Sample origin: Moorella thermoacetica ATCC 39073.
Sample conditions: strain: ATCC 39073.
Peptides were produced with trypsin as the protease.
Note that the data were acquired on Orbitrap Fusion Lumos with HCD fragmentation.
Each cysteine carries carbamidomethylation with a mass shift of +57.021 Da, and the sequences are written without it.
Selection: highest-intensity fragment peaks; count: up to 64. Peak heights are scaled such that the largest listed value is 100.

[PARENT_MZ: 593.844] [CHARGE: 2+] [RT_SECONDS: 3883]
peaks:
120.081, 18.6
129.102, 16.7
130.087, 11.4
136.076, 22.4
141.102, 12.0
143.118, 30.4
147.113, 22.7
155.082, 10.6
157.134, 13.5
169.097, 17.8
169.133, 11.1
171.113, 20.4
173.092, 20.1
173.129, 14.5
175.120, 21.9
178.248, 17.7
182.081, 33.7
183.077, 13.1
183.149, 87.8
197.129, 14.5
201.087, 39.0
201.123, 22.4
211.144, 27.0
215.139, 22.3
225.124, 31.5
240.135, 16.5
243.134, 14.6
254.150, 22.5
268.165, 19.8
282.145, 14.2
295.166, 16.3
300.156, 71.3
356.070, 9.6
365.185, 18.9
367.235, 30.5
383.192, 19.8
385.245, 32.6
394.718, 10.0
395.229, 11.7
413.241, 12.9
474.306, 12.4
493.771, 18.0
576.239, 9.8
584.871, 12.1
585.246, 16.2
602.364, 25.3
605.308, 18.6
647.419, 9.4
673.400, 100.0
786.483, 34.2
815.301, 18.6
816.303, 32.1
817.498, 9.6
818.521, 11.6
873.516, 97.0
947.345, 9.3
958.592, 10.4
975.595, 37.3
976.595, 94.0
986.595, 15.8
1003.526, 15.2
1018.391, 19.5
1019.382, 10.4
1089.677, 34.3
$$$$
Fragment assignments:
* 175.12 = y1 +R
* 474.31 = y4 +SLV
* 602.36 = y5 +Q
* 673.40 = y6 +A
* 786.48 = y7 +I
* 873.52 = y8 +S
* 986.60 = y9 +I
* 201.09 = b2 +EA
* 183.08 = b2-H2O
* 383.19 = b4-H2O
* 173.09 = a2
* 385.25 = internal AISI
Potential peptides:
* EAISIAQSLVR (confident, 99%)
Formula: C51H91N15O17
Theoretical neutral mass: 1185.6717 Da
Matched intensity: 28%
Cleavages seen: 7 of 10
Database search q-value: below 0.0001
Order taken from the database: E1-A2, S8-V10